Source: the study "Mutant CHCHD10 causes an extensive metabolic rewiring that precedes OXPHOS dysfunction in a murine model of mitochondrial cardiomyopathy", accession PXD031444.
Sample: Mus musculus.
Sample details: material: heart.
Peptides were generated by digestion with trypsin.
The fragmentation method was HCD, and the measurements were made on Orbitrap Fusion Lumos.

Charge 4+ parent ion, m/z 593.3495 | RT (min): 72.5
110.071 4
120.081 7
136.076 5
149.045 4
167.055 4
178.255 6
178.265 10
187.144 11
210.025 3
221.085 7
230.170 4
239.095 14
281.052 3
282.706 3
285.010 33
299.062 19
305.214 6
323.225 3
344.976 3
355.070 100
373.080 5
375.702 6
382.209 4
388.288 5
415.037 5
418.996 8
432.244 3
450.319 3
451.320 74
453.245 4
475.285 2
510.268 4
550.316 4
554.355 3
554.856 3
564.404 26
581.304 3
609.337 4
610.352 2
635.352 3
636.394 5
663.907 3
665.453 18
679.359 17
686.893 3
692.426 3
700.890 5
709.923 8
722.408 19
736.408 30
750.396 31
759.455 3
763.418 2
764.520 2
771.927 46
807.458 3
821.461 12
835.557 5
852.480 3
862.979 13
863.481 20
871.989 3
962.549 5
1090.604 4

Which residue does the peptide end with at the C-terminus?
It is lysine (K).

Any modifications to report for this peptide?
Yes, this peptide carries a TMTpro tag on the N-terminus, oxidation on M11 and a TMTpro tag on K18.

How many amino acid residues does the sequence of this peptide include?
A total of 18 residues.

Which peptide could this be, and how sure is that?
* [+304.2071]-STGEALVQGLM[+15.9949]GAAVTLK[+304.2071] - 90%

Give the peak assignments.
451.32 y1, 750.40 b5, 564.40 y2, 863.48 b6, 665.45 y3, 679.36 b4, 305.21 whole tag, 962.55 b7, 835.56 y5, 550.32 b3, 1090.60 b8, 282.71 y2(2+), 475.29 b2-H2O, 764.52 y4

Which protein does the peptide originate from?
Ubiquinone biosynthesis protein COQ9, mitochondrial (Coq9, Q8K1Z0), residues 287 to 304.